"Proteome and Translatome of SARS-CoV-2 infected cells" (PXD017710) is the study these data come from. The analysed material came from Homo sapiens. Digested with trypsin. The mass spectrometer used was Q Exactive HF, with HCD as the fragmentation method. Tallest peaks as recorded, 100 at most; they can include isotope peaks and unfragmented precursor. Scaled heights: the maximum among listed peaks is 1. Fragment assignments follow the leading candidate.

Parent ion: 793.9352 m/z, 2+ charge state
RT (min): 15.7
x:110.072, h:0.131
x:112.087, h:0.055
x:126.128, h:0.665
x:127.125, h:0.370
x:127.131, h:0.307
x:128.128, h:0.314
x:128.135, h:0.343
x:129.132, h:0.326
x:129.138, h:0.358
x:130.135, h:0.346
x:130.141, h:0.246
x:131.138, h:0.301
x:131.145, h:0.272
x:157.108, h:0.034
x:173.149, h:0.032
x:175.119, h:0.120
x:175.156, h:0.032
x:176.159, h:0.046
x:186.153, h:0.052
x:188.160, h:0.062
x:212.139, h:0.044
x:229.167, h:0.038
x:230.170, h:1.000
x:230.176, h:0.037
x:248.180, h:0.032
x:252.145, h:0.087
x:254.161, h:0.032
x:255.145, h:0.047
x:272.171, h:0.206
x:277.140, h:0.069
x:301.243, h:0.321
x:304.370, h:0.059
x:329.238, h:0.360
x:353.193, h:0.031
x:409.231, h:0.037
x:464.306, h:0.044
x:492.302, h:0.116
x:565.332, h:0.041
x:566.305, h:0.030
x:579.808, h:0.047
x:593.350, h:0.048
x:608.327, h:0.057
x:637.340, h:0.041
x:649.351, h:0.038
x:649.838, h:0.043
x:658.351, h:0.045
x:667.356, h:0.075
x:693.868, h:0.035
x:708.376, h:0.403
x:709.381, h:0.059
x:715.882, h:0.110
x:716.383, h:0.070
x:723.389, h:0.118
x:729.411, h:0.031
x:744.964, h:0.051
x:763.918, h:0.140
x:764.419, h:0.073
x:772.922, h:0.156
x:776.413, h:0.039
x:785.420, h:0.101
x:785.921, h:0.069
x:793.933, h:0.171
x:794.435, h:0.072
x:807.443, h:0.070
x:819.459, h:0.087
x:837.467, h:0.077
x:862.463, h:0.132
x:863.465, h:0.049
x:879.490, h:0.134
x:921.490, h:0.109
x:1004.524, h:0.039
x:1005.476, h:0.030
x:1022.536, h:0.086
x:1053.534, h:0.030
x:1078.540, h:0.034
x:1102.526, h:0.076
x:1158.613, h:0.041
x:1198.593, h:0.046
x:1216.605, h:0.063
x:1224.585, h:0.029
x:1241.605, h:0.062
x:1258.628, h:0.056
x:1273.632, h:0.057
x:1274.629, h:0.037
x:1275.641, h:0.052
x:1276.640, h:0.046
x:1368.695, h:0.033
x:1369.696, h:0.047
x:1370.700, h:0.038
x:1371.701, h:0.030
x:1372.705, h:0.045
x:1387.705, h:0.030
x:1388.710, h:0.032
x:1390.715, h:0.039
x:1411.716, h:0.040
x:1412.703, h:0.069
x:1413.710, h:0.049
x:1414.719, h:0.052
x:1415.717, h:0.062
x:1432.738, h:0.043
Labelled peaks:
* 175.119 = y1 +R
* 272.171 = y2 +P
* 565.332 = y4 +HR
* 879.490 = y7 +VNT
* 1258.628 = y10 +YTD
* 329.238 = b1 +[TMT6plex]-V
* 492.302 = b2 +Y
* 593.350 = b3 +T
* 708.376 = b4 +D
* 807.443 = b5 +V
* 921.490 = b6 +N
* 1022.536 = b7 +T
* 658.351 = b9++ +HR
* 157.108 = y1-H2O
* 254.161 = y2-H2O
* 255.145 = y2-NH3
* 649.351 = y5-NH3
* 862.463 = y7-NH3
* 1078.540 = y9-NH3
* 1241.605 = y10-NH3
* 1004.524 = b7-H2O
* 649.838 = b9-NH3++
* 301.243 = a1
* 464.306 = a2
* 785.420 = p-NH3++
* 793.933 = p++
* 110.072 = imm(H)
* 112.087 = imm(R-NH3)
* 230.170 = cleaved tag
* 126.128 = reporter
* 127.125 = reporter
* 127.131 = reporter
* 128.128 = reporter
* 128.135 = reporter
* 129.132 = reporter
* 129.138 = reporter
* 130.135 = reporter
* 130.141 = reporter
* 131.138 = reporter
* 131.145 = reporter
* 709.381 = b4 isotope
* 785.921 = p-NH3++ isotope
* 794.435 = p++ isotope
* 863.465 = y7-NH3 isotope
Possible sequences:
1. [TMT6plex]-VYTDVNTHRPR | 0.99
Calculated monoisotopic mass: 1585.8528 Da | Precursor mass error: +1.9 ppm | Backbone bonds with an ion: 9 of 10 | Neutral mass: 1585.856 Da | Stretches of unproven order: H8-R9